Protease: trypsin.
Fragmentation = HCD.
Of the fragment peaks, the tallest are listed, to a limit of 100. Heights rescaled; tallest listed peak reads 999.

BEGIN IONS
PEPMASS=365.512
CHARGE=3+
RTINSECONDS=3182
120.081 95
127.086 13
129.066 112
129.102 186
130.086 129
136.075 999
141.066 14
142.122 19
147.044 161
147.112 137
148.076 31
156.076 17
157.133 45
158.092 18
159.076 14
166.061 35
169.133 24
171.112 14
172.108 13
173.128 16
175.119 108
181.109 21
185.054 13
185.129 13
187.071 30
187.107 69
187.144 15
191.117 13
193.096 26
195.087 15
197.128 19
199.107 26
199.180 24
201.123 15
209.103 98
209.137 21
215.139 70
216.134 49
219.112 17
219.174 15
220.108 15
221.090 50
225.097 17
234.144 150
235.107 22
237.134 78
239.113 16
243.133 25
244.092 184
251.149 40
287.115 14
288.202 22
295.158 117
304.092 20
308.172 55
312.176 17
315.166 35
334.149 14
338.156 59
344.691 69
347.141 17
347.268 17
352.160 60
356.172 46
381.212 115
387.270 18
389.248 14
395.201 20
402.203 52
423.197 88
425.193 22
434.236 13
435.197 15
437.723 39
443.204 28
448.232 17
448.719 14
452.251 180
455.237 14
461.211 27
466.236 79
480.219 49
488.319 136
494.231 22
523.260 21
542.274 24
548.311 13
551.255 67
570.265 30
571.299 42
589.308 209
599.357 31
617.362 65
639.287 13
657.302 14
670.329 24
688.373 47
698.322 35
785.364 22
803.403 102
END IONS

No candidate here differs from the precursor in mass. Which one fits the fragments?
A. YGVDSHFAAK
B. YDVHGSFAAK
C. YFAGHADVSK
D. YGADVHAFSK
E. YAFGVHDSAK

Answer: D
b and y ion matches: 4 for A, 2 for B, 4 for C, 13 for D and 3 for E.

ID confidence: 0.99
Assigned peaks: 120.081 immonium F; 129.066 internal GA; 129.102 y1-H2O; 130.086 y1-NH3; 136.075 immonium Y; 147.112 y1; 159.076 internal AD-CO; 181.109 internal HA-CO; 187.071 internal AD; 191.117 internal AF-CO; 193.096 a2; 209.103 internal HA; 216.134 y2-H2O; 219.112 internal AF; 221.090 b2; 234.144 y2; 235.107 internal FS; 237.134 internal VH; 244.092 internal GAD; 295.158 y5 2+; 308.172 internal VHA; 344.691 y6 2+; 352.160 internal DVH; 356.172 internal HAF; 381.212 y3; 402.203 y7 2+; 423.197 internal ADVH; 434.236 y4-H2O; 437.723 y8 2+; 443.204 internal HAFS; 452.251 y4; 455.237 internal VHAF; 466.236 y9 2+; 571.299 y5-H2O; 589.308 y5; 688.373 y6; 803.403 y7